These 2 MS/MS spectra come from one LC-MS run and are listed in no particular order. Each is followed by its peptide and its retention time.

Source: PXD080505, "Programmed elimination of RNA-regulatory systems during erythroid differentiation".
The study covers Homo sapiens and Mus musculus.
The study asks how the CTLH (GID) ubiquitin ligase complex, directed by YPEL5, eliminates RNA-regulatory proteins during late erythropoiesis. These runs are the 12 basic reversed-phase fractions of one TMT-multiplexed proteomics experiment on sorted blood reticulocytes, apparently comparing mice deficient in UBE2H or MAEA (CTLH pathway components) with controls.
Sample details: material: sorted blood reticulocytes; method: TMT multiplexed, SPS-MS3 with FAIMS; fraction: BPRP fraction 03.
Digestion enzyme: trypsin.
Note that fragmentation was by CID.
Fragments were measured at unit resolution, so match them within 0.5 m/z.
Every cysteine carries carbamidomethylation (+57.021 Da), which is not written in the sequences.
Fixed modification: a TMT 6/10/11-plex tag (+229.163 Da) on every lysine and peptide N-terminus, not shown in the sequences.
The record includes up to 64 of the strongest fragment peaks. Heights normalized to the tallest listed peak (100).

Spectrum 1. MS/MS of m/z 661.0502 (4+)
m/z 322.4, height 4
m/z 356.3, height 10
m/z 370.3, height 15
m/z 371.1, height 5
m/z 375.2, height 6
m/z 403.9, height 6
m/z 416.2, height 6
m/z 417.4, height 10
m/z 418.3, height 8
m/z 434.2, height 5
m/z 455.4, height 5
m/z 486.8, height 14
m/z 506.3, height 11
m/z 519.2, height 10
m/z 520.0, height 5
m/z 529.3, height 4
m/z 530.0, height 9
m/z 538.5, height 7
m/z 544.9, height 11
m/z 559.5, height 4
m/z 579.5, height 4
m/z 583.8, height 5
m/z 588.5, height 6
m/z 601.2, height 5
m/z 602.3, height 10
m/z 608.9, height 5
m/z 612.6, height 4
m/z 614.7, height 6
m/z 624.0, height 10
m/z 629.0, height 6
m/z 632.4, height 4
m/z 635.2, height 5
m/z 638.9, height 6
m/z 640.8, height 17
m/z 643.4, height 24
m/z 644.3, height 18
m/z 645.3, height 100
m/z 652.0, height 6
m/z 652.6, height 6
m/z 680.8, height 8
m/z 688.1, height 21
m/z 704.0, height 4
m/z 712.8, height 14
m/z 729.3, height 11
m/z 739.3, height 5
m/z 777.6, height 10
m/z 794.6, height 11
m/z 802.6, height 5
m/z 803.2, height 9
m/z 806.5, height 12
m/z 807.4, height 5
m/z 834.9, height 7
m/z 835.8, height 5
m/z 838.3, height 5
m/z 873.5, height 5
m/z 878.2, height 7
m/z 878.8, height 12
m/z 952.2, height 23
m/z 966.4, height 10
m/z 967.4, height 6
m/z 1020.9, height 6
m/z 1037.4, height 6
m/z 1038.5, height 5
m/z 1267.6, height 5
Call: GM[Oxidation]PAHFSDSAQTEACYHMLSR
Reliability: almost certain, 99%
Peaks accounted for:
- 375.2: y3
- 506.3: y4
- 643.4: y5
- 806.5: y6
- 966.4: y7
- 1037.4: y8
- 583.8: y9^2
- 1267.6: y10
- 777.6: y13^2
- 834.9: y14^2
- 878.8: y15^2
- 952.2: y16^2
- 434.2: b2
- 602.3: b4
- 739.3: b5
- 370.3: b5^2
- 544.9: b8^2
- 624.0: b10^2
- 688.1: b11^2
- 803.2: b13^2
- 838.3: b14^2
- 712.8: b17^3
- 729.3: b12-H2O^2
- 807.4: y6 iso1
- 967.4: y7 iso1
- 1038.5: y8 iso1
Retention time: 27.8 min

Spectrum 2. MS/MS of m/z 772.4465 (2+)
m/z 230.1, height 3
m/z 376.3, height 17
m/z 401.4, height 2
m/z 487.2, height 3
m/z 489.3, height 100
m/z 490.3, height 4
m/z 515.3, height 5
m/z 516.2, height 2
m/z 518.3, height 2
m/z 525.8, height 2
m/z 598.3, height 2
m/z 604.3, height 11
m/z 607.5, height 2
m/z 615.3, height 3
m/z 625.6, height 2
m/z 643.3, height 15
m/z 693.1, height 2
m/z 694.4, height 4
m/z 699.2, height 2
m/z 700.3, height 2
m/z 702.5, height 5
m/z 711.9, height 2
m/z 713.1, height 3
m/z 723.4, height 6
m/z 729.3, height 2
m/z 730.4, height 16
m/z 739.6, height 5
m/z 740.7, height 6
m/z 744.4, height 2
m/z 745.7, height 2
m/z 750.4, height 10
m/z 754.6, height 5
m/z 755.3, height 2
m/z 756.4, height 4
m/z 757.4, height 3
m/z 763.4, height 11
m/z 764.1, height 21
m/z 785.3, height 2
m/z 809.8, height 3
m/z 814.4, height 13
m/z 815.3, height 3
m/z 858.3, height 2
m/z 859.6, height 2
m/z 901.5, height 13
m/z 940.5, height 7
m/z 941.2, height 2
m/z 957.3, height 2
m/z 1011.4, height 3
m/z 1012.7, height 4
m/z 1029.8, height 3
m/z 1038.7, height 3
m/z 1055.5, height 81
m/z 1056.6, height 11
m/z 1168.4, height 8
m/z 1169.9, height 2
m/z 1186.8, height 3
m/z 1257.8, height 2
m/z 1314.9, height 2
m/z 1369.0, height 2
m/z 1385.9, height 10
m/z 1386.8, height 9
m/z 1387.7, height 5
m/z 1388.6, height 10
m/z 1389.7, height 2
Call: GNNQSPIDIK
Reliability: almost certain, 99%
Peaks accounted for:
- 376.3: y1
- 489.3: y2
- 604.3: y3
- 814.4: y5
- 901.5: y6
- 515.3: b3
- 643.3: b4
- 730.4: b5
- 940.5: b7
- 1055.5: b8
- 1168.4: b9
- 1012.7: y7-NH3
- 487.2: a3
- 615.3: a4
- 763.4: precursor-H2O^2
- 490.3: y2 iso1
- 516.2: b3 iso1
- 815.3: y5 iso1
- 1056.6: b8 iso1
Retention time: 32.7 min